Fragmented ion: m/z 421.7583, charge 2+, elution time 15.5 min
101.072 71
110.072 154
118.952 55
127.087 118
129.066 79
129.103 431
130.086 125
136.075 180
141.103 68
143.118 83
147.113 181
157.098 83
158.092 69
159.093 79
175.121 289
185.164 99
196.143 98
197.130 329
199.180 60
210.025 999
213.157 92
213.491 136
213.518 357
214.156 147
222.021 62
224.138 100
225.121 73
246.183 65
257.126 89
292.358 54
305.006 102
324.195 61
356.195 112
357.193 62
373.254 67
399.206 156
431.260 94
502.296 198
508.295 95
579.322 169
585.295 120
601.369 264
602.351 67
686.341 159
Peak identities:
  147.113 y1 +K
  246.183 y2 +V
  431.260 y4 +NA
  502.296 y5 +A
  601.369 y6 +V
  129.103 y1-H2O
  130.086 y1-NH3
  224.138 b2-H2O
  225.121 b2-NH3
  324.195 b3-NH3
  508.295 b5-H2O
  579.322 b6-H2O
  101.072 a1
  214.156 a2
  257.126 int(ANA)
  356.195 int(VANA)
Top hit: QIVANAVK
Est. probability: 99%
Calculated mass: 841.5022 Da
Matched intensity: 35%
Bond coverage: 5 of 7
Species: Mycobacterium tuberculosis
Observed mass: 841.502 Da
Order not shown by the fragments: Q1-I2, N5-A6

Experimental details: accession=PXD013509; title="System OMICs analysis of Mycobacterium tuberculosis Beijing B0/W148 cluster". Species: Mycobacterium tuberculosis. The digesting enzyme was trypsin. These spectra were measured on Q Exactive.